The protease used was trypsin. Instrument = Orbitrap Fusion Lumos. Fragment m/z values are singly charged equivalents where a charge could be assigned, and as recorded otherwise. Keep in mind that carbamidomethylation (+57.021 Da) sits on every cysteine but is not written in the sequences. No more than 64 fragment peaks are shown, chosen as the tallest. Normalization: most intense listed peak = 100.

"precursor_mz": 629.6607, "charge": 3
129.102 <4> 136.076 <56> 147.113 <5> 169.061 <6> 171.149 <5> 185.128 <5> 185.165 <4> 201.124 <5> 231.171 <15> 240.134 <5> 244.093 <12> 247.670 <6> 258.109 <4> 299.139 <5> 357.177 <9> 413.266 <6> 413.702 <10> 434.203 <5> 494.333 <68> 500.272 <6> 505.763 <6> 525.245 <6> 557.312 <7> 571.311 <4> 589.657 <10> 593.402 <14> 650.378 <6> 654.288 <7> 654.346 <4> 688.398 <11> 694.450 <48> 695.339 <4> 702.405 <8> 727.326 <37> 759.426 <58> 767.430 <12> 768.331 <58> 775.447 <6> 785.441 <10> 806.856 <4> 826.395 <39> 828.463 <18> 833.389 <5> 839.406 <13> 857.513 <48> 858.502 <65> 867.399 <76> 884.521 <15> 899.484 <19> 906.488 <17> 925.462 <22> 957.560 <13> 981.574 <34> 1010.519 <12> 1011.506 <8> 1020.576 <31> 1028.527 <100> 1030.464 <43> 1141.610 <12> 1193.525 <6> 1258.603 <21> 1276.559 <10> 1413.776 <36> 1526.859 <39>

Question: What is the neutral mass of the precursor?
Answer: Multiplying (m/z − 1.00728) by 3 gives a neutral mass of 1885.960 Da.

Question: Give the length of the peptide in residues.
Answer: It contains 15 residues.

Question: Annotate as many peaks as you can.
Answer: immonium Y 136.076 | y1+ 185.128 | y4++ 247.670 | b7++ 434.203 | y4+ 494.333 | b4+ 525.245 | y5+ 593.402 | b5+ 654.288 | y6+ 694.450 | b6+ 768.331 | a7+ 839.406 | y7+ 857.513 | b7+ 867.399 | y8+ 1020.576 | b8+ 1030.464 | b9+ 1193.525 | b10-H2O+ 1276.559

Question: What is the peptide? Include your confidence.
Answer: R(+10)GWDENVYYTVPLVR(+10)
Estimated probability: 0.99

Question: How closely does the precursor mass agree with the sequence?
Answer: Error +0.7 ppm vs. calculated m/z 629.6603.

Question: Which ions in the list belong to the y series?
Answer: y1, y4, y5, y6, y7 and y8.